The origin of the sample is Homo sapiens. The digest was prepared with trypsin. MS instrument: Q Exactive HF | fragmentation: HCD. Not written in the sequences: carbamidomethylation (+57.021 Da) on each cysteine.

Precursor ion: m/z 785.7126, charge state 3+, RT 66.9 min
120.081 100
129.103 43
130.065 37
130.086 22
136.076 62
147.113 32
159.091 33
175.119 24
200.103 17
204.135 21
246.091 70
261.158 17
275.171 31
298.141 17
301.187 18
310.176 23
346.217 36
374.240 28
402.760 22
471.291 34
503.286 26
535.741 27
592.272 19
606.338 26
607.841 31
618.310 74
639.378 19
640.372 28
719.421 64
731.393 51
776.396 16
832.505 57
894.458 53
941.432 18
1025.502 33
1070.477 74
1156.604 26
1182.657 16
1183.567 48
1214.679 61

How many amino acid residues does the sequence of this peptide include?
It contains 21 residues.

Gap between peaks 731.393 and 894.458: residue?
The residue mass of tyrosine (Y) is 163.063, which matches the gap of 163.065.

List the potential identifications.
DGTTHQTSLELFMYLN[+0.9840]EVAGK
Confidence in the match: 0.99

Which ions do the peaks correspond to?
- F immonium, 120.081
- y1-H2O, 129.103
- y1-NH3, 130.086
- Y immonium, 136.076
- y1, 147.113
- y2, 204.135
- int. LF, 261.158
- y3, 275.171
- y4, 374.240
- y5, 503.286
- b10^2+, 535.741
- y6, 618.310
- y7, 731.393
- y8, 894.458
- b9, 941.432
- y9, 1025.502
- b10, 1070.477
- b11, 1183.567

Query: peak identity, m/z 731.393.
Assignment for m/z 731.393: y7, i.e. the last 7 residues (LNEVAGK), charge 1+.

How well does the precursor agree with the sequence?
+2.5 ppm, based on a calculated m/z of 785.7106.